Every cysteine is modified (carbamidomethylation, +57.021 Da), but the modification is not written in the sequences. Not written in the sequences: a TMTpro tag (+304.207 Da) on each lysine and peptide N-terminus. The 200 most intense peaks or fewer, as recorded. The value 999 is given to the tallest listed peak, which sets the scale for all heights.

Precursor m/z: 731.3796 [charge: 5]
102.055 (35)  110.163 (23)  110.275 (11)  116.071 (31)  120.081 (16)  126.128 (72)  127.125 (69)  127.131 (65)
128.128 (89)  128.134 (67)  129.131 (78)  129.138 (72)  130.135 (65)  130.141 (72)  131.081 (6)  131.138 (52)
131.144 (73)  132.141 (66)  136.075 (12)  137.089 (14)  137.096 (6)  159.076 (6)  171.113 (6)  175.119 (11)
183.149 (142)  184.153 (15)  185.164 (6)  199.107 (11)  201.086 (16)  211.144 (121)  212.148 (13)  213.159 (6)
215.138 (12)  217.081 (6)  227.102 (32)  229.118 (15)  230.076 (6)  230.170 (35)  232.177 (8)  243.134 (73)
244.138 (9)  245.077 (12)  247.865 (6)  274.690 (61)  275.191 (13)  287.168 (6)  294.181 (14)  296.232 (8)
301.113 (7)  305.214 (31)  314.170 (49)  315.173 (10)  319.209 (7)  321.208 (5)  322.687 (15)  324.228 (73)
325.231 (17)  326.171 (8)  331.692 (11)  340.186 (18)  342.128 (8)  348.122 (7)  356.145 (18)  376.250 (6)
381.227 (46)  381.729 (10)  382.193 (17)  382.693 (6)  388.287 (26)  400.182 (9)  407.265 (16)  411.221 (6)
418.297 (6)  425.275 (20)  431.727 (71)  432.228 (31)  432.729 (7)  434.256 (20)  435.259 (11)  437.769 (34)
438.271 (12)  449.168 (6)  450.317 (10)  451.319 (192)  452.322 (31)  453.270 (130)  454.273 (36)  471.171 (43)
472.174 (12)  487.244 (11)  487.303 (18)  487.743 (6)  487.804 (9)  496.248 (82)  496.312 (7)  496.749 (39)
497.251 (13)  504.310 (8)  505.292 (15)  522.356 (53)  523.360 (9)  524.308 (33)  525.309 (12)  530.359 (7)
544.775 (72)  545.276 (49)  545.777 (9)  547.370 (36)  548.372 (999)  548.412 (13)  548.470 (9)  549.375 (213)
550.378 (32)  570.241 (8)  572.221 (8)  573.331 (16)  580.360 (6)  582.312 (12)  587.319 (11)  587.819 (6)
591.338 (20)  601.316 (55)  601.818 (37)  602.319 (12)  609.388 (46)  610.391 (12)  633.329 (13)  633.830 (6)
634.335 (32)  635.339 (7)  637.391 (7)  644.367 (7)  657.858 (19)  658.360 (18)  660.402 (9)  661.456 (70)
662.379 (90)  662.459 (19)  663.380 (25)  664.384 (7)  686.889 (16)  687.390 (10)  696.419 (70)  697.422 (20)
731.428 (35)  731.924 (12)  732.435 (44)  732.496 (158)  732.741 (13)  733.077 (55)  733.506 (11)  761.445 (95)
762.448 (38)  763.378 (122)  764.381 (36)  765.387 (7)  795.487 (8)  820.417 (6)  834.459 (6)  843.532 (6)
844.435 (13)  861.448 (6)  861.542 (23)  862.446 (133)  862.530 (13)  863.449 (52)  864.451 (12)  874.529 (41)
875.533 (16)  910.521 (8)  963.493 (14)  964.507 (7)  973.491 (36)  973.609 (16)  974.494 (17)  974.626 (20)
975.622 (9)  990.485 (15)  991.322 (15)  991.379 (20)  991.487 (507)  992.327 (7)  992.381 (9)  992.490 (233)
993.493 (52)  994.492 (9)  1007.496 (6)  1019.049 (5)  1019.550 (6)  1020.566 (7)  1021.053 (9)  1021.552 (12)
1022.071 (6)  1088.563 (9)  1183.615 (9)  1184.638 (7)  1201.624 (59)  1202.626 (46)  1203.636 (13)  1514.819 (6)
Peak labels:
451.319 y1 +K
522.356 y2 +A
609.388 y3 +S
696.419 y4 +S
795.487 y5 +V
910.521 y6 +D
633.329 y9 2+ +PEE
376.250 b1 +A
504.310 b3 +GA
591.338 b4 +S
662.379 b5 +A
761.445 b6 +V
874.529 b7 +L
1021.552 y7-H2O
573.331 b4-H2O
644.367 b5-H2O
102.055 imm E
305.214 intact tag
126.128 tag reporter
127.125 tag reporter
127.131 tag reporter
128.128 tag reporter
128.134 tag reporter
129.131 tag reporter
129.138 tag reporter
130.135 tag reporter
130.141 tag reporter
131.138 tag reporter
131.144 tag reporter
132.141 tag reporter
452.322 y1 isotope
523.360 y2 isotope
610.391 y3 isotope
633.830 y9 2+ isotope
663.380 b5 isotope
664.384 b5 2nd isotope
697.422 y4 isotope
762.448 b6 isotope
875.533 b7 isotope
Leading candidate: AGASAVLVADNVDEPLITMDTPEEDVSSAK
Confidence in the match: good, 90%
Next best: nothing close
Precursor mass error: -1.9 ppm
Cleavages seen: 13 of 29
Observed mass: 3651.862 Da
Stretches of unproven order: G2-A3, V8-T21, P22-E24

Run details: The sample derives from Arabidopsis thaliana. Conditions of this sample: material: seedlings; medium: MS solid medium. The sample was digested using trypsin. MS2 spectra: HCD, acquired on Q Exactive HF.